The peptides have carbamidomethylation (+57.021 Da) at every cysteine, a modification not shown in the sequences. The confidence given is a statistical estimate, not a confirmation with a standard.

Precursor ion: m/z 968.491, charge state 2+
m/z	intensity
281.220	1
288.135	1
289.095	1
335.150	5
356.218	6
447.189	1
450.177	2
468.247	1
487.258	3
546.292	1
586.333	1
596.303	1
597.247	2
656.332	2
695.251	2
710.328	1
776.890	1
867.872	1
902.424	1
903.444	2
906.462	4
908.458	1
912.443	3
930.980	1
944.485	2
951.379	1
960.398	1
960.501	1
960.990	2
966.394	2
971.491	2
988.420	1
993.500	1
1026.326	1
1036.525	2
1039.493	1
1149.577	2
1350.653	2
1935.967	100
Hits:
1) ILEMVNSDKPVIFDCR, 99%
Mods: only the fixed ones | Chemical formula: C84H138N22O26S2 | Monoisotopic mass: 1934.9594 Da | Explained intensity: 77% | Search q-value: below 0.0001 | Source protein: Acetolactate synthase (CCNA_02185, A0A0H3CA17) | Observed mass: 1934.967 Da | Stretches of unproven order: I1-E3, N6-S7, P10-V11, C15-R16
Explained peaks: y2 335.150, b3 356.218, y3 450.177, b4 487.258, b5 586.333, y4 597.247, y5 710.328, b8 902.424, y15-NH3++ 903.444, y7 906.462, y9 1149.577, y11 1350.653, precursor 1935.967

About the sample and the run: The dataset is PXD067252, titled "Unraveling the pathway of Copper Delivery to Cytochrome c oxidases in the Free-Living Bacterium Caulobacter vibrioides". Species of origin: Caulobacter vibrioides NA1000. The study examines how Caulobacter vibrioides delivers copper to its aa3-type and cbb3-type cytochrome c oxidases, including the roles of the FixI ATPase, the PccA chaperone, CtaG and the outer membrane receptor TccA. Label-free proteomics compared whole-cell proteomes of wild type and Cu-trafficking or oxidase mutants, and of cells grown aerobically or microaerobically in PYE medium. Recorded for this sample: strain: NA1000; material: whole cells. Enzyme used for proteolysis: trypsin. These spectra were measured on timsTOF Pro.